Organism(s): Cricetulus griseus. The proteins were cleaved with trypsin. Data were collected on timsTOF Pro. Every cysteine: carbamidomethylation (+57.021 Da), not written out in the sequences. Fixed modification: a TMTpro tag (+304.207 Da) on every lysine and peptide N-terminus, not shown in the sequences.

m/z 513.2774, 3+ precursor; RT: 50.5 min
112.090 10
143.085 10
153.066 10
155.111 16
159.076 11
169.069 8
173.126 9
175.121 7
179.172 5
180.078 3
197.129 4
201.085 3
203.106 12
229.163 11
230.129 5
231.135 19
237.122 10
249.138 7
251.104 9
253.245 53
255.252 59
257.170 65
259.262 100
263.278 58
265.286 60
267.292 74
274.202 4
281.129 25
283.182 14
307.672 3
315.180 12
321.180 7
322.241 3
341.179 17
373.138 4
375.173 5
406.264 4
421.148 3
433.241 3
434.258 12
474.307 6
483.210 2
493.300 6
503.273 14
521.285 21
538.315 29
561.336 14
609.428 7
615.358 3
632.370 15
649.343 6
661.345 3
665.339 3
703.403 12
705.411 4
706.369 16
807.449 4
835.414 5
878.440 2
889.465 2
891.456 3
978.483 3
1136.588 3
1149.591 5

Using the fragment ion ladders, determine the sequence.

Neutral mass 1536.810 Da (precursor m/z 513.2774, 3+).

Starting from water plus a proton (19.018), the y series reads from the C-terminus:
y1 175.121: +156.103 = R
y(n) 474.307: +299.186 = residues not identified by this step
y(n) 561.336: +87.029 = S
y(n) 632.370: +71.034 = A
y(n) 703.403: +71.033 = A
y(n) 889.465: +186.062 = tentatively W, or A + D, or E + G, order unknown
Final y -> MH+: 648.35 = residues not identified by this step

The b ladder begins at 1.007 (a proton) and is read from the N-terminus:
b1 434.258: +433.251 = E with the terminal +304.21
b2 521.285: +87.027 = S
b3 649.343: +128.058 = Q
b4 706.369: +57.026 = G
b5 835.414: +129.045 = E

From these steps alone: ESQGEAAS<gap 299.186>R.

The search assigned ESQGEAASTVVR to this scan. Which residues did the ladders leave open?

TVV weighs 299.185, for the gap of 299.186.
Its calculated mass is 1536.807 Da, and the precursor gives 1536.810.

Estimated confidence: 99%
Ions assigned: 521.285 [b2]; 706.369 [b4]; 632.370 [y6]; 561.336 [y5]; 503.273 [b2-H2O]; 434.258 [b1]; 703.403 [y7]; 175.121 [y1]; 493.300 [a2]; 474.307 [y4]; 649.343 [b3]; 835.414 [b5]; 406.264 [a1]; 615.358 [y6-NH3]; 889.465 [y9]